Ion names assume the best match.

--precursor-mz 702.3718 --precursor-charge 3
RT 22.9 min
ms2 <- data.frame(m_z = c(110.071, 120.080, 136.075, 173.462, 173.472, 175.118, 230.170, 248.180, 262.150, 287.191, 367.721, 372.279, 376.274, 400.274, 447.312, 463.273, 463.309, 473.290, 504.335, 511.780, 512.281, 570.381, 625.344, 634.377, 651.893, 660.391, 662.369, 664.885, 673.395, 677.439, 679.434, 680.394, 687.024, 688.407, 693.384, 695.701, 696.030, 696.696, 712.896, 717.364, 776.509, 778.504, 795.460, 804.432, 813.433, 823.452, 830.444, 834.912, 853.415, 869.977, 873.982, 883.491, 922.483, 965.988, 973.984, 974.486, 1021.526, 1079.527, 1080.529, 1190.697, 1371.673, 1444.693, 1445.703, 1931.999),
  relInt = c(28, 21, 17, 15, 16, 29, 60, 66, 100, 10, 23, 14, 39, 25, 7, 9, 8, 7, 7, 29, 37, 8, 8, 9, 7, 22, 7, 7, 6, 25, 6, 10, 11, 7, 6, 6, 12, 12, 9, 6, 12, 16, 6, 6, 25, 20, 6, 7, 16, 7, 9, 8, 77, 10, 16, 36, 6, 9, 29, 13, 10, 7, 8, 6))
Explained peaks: {"262.150": "y2", "922.483": "b12++", "230.170": "cleaved tag", "175.118": "y1", "400.274": "b2", "367.721": "y4++", "660.391": "b4", "120.080": "F immonium", "823.452": "b5", "136.075": "Y immonium", "853.415": "y12++", "372.279": "a2", "696.696": "precursor-NH3+++", "287.191": "b1", "1371.673": "b10", "795.460": "a5"}
Candidate: [+229.1629]-GLPYYFNTADK[+229.1629]N[+0.9840]SR - 99%
PTMs: a TMT 6/10/11-plex tag on the N-terminus, a TMT 6/10/11-plex tag on K11 and deamidation on N12
Chemical formula: C90[13C]8H147N21[15N]2O28
Monoisotopic mass: 2104.0995 Da
Precursor error: -2.8 ppm
Intensity explained: 41%
Cleavages seen: 7 of 13
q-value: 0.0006
Source protein: Peptidyl-prolyl cis-trans isomerase (CTHT_0021760, G0S3M2)
Protein's organism: Chaetomium thermophilum
Observed mass: 2104.094 Da
Residues whose order the peaks leave open: P3-Y4, F6-D10, K11-N12

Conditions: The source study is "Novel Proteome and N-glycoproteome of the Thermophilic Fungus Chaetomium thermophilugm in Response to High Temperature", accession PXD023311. Material from Thermochaetoides thermophila was analysed. Sample details: strain: CGMCC 3.17990; material: mycelium; medium: CCM medium; time: 3 days growth; temperature: 30, 50 and 55 °C mixed in one TMT set; fraction: 13. Digest: trypsin. Run on Q Exactive Plus, fragmented with HCD.